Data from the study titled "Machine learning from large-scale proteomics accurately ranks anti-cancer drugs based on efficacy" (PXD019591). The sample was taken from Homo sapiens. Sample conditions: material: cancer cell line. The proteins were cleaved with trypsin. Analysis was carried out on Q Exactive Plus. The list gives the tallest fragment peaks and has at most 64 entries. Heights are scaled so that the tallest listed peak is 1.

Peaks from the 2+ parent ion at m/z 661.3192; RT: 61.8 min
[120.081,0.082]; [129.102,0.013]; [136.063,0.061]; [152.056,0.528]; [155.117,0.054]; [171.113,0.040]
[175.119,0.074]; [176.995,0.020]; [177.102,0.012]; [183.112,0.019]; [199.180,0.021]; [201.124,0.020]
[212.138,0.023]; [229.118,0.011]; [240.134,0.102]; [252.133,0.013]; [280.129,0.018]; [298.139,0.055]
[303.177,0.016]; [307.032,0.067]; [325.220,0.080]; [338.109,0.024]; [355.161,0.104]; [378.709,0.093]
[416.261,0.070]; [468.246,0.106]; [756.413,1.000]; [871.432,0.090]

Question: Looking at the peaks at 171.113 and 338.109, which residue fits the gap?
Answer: The peaks are 166.996 apart, matching serine (S) with phosphorylation with residue mass 166.998.

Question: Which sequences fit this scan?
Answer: LGS[+79.9663]LDPGWLQR, secure

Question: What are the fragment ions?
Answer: 175.119 y1, 303.177 y2, 416.261 y3, 756.413 y6, 378.709 y6(2+), 871.432 y7, 171.113 b2, 338.109 b3, 240.134 b3-H3PO4, 468.246 b5-H3PO4, 201.124 internal LD-CO, 229.118 internal LD

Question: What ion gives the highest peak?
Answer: The m/z 756.413 peak is y6, meaning the last 6 residues (PGWLQR), charge 1+.

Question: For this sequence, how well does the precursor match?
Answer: We calculate m/z 661.3187, so the error is +0.8 ppm.